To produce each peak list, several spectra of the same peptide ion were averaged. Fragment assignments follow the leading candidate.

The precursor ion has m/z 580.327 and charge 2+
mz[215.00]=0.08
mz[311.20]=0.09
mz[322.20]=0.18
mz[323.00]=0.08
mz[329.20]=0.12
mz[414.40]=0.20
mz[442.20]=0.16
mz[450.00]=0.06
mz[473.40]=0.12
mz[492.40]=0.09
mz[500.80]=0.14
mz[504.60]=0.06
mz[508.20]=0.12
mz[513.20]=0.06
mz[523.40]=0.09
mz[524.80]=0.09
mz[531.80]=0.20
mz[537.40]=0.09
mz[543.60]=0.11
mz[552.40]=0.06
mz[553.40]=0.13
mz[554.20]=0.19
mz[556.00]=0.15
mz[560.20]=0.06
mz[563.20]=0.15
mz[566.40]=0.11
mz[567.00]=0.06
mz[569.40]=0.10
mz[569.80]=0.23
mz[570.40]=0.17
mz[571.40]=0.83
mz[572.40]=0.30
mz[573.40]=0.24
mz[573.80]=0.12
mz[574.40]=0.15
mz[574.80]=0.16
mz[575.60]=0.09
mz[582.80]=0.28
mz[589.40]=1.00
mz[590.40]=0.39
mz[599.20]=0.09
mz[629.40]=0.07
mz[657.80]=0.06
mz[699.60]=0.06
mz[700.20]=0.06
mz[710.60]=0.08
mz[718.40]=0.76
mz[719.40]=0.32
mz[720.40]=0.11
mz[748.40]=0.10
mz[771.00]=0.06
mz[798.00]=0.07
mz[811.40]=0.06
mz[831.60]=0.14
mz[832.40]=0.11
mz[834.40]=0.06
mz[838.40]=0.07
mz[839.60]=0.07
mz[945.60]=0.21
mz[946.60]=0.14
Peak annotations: 322.20 (y2 +FR), 492.40 (y4 +GI), 589.40 (y5 +P), 718.40 (y6 +E), 831.60 (y7 +I), 945.60 (y8 +N), 473.40 (y8(2+)), 329.20 (b3 +LTN), 442.20 (b4 +I), 838.40 (b8), 311.20 (b3-H2O), 553.40 (b5-H2O), 414.40 (a4), 590.40 (y5 M+1), 719.40 (y6 M+1), 946.60 (y8 M+1)
Call: LTNIEPGIFR
Match probability: 99%
Theoretical neutral mass: 1158.6397 Da; Share of listed intensity explained: 42%; Cleavages seen: 6 of 9; Residues whose order the peaks leave open: L1-T2, G7-I8, F9-R10

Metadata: Species: Danio rerio. How were the ions fragmented? By CID. Expect fragment mass errors of up to 0.5 m/z.